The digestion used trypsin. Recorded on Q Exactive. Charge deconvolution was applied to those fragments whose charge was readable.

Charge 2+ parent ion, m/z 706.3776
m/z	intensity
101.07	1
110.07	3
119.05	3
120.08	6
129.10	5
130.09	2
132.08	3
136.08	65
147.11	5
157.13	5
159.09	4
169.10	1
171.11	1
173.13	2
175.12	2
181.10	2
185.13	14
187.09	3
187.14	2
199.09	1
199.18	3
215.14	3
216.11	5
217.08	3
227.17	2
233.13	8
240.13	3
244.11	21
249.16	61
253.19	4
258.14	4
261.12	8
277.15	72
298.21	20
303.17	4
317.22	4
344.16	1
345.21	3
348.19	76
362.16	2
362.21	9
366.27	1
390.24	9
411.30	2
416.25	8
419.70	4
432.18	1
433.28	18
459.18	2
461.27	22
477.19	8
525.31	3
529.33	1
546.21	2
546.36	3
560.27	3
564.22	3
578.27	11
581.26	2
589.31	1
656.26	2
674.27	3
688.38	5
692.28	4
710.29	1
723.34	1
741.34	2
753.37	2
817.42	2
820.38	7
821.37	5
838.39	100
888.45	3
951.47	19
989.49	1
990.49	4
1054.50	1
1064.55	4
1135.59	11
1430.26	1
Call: YLALIPYTDSQK
Probability correct: 0.99
Chemical formula: C66H102N14O20; Monoisotopic mass: 1410.7395 Da; Precursor error: +0.8 ppm; Bond coverage: 8 of 11
Ions assigned: 147.11 (y1), 362.21 (y3), 578.27 (y5), 741.34 (y6), 838.39 (y7), 419.70 (y7++), 951.47 (y8), 1064.55 (y9), 1135.59 (y10), 277.15 (b2), 348.19 (b3), 461.27 (b4), 129.10 (y1-H2O), 130.09 (y1-NH3), 258.14 (y2-NH3), 560.27 (y5-H2O), 362.16 (y6-H2O++), 820.38 (y7-H2O), 821.37 (y7-NH3), 249.16 (a2), 433.28 (a4), 157.13 (internal LA-CO), 185.13 (internal LA), 199.18 (internal LI-CO), 217.08 (internal TD), 227.17 (internal LI), 233.13 (internal PY-CO), 261.12 (internal PY), 298.21 (internal LAL), 411.30 (internal LALI), 564.22 (internal PYTDS), 692.28 (internal PYTDSQ), 101.07 (immonium Q), 136.08 (immonium Y)